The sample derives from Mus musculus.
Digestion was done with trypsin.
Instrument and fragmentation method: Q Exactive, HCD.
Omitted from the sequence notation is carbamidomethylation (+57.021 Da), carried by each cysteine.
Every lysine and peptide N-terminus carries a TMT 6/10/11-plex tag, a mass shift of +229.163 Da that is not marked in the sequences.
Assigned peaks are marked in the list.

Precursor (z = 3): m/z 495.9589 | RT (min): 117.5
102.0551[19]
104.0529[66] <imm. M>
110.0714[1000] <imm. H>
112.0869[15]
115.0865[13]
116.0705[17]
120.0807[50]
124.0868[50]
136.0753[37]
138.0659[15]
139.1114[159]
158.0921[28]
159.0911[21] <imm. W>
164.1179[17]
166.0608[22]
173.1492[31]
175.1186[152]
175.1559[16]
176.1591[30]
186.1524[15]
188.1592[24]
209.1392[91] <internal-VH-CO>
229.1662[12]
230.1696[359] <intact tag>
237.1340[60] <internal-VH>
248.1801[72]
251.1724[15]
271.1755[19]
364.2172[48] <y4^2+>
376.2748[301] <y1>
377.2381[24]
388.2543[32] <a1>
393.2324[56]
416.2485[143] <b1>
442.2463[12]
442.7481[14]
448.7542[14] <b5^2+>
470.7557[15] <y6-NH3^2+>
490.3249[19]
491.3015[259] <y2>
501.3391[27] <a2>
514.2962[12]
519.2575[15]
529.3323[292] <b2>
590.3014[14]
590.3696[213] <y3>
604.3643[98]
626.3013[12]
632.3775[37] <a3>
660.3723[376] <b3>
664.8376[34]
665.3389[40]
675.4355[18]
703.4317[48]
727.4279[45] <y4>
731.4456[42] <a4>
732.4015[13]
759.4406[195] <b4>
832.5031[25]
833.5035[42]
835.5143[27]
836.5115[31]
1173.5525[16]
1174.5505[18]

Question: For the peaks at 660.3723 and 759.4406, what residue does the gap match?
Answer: Taking the difference yields 99.0683, in agreement with valine (V), residue mass 99.0684.

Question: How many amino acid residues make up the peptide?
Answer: 8 residues long.

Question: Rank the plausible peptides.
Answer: WLMVHVDK
Confidence: 99%

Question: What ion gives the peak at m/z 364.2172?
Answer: m/z 364.2172, ion y4^2+, the last 4 residues (HVDK), charge 2+.

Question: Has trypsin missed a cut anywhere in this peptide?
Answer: No missed cleavages.

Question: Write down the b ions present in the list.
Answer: b1, b2, b3, b4 and b5.

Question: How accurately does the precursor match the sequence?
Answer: Compared with the calculated m/z (495.9599), the error amounts to -2.1 ppm.